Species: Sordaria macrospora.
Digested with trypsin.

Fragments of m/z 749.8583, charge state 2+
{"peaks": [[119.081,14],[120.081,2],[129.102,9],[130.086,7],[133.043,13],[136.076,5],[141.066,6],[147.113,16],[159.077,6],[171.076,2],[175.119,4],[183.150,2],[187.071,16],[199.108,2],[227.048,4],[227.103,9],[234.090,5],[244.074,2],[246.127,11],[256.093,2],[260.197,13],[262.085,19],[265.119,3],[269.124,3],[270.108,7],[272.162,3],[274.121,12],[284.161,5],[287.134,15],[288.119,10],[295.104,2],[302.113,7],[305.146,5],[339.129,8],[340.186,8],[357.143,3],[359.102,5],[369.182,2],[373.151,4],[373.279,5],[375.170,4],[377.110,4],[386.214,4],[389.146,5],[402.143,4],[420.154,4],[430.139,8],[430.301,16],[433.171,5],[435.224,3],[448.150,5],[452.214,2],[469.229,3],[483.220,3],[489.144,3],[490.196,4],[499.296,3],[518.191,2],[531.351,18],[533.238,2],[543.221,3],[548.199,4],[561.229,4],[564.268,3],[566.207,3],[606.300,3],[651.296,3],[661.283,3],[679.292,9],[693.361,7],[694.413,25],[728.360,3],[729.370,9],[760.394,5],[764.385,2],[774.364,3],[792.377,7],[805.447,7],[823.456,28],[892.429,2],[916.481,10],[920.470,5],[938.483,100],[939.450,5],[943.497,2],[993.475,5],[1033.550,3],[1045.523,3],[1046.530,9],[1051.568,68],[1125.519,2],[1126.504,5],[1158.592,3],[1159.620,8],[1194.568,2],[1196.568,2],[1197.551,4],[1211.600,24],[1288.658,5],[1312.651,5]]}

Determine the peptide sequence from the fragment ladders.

With m/z 749.8583 and charge 2+, the precursor has a neutral mass of 1497.702 Da.

y ladder (C-terminus first), start = water + proton (19.018):
y1 147.113: +128.095 = K
y2 260.197: +113.084 = L/I
y3 373.279: +113.082 = L/I
y4 430.301: +57.022 = G
y5 531.351: +101.050 = T
y6 694.413: +163.062 = Y
y7 823.456: +129.043 = E
y8 938.483: +115.027 = D
y9 1051.568: +113.085 = L/I
y10 1211.600: +160.032 = C(+57.02)
y11 1312.651: +101.051 = T
What remains between the final y ion and the whole peptide (MH+)? 186.06 = a mass that would fit A + D, or E + G

Reading the b ions from the N-terminus, with a proton (1.007) as the start:
b 187.071: +186.064 = a mass that would fit W, or A + D, or E + G
b 288.119: +101.048 = T
b 448.150: +160.031 = C(+57.02)
b 561.229: +113.079 = L/I

Sequence with mass gaps: <186.064>TC[+57.0215]LDEYTGLLK. Any L could be I.

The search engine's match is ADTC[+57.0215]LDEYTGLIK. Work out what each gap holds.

- AD: calculated 186.064, observed 186.064
Its calculated mass is 1497.702 Da, and the precursor gives 1497.702.

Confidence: near certain
Interpreted peaks: 129.10 y1-H2O; 130.09 y1-NH3; 133.04 C(cam) immonium; 136.08 Y immonium; 147.11 y1; 159.08 a2; 187.07 b2; 234.09 internal TC[+57.0215]-CO; 244.07 internal TC[+57.0215]-H2O; 246.13 internal C[+57.0215]L-CO; 260.20 y2; 262.09 internal TC[+57.0215]; 265.12 internal YT; 270.11 b3-H2O; 272.16 internal TGL; 274.12 internal C[+57.0215]L; 288.12 b3; 359.10 internal DTC[+57.0215]-H2O; 373.28 y3; 375.17 internal TC[+57.0215]L; 377.11 internal DTC[+57.0215]; 389.15 internal C[+57.0215]LD; 420.15 a4; 430.14 b4-H2O; 430.30 y4; 435.22 internal YTGL; 448.15 b4; 490.20 internal DTC[+57.0215]L; 518.19 internal C[+57.0215]LDE; 531.35 y5; 533.24 a5; 543.22 b5-H2O; 561.23 b5; 606.30 y10²⁺; 694.41 y6; 805.45 y7-H2O; 823.46 y7; 920.47 y8-H2O; 938.48 y8; 1033.55 y9-H2O; 1051.57 y9; 1194.57 y10-NH3; 1211.60 y10; 1312.65 y11